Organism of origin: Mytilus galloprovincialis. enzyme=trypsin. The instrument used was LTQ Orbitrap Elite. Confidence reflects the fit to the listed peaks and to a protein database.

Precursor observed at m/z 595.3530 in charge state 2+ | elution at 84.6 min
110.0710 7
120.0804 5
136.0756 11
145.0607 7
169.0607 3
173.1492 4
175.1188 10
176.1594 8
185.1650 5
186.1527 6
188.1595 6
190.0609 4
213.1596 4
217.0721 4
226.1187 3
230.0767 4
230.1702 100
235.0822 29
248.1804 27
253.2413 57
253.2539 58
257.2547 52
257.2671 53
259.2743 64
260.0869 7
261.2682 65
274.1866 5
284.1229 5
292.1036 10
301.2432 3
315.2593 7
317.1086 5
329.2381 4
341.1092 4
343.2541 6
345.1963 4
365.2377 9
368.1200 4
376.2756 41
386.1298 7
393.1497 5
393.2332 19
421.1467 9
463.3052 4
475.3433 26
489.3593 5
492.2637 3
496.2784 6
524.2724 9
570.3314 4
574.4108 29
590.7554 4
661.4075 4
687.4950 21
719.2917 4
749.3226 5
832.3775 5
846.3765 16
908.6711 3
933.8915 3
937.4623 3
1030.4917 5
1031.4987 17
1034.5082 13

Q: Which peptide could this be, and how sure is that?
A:
- SGDGSVIVVK[+229.1629]: 99%

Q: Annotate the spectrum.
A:
230.1702  whole tag
376.2756  y1
574.4108  y3
475.3433  y2
687.4950  y4
386.1298  b5-H2O
260.0869  b3
145.0607  b2
317.1086  b4

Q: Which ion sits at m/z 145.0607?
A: Peak m/z 145.0607 -> b2: the first 2 residues (SG), charge 1+.

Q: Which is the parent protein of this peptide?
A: Transmembrane protein 59 (MGAL_10B009662, A0A8B6BZN7), residues 160 to 169.

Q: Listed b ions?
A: b2, b3 and b4.